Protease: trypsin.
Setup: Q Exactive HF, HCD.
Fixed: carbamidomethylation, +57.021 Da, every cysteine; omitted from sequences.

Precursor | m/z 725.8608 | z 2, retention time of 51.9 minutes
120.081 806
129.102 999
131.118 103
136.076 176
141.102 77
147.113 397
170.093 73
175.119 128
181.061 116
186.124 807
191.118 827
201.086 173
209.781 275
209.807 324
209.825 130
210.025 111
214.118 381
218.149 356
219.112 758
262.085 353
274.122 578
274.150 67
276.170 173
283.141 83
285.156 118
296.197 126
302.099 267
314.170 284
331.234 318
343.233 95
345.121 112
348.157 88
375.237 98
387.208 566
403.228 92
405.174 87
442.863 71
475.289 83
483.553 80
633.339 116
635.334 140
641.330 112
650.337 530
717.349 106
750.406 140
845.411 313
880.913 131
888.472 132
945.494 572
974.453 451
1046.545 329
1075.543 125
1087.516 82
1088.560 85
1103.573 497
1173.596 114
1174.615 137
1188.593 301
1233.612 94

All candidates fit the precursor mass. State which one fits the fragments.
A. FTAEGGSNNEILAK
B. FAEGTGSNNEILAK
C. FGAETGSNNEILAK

FAEGTGSNNEILAK, candidate B.

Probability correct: 99%
Ions assigned:
* 120.08 = immonium F
* 129.10 = y1-H2O
* 147.11 = y1
* 191.12 = a2
* 218.15 = y2
* 219.11 = b2
* 331.23 = y3
* 348.16 = b3
* 405.17 = b4
* 717.35 = p-NH3²⁺
* 888.47 = y8
* 945.49 = y9
* 1046.55 = y10
* 1103.57 = y11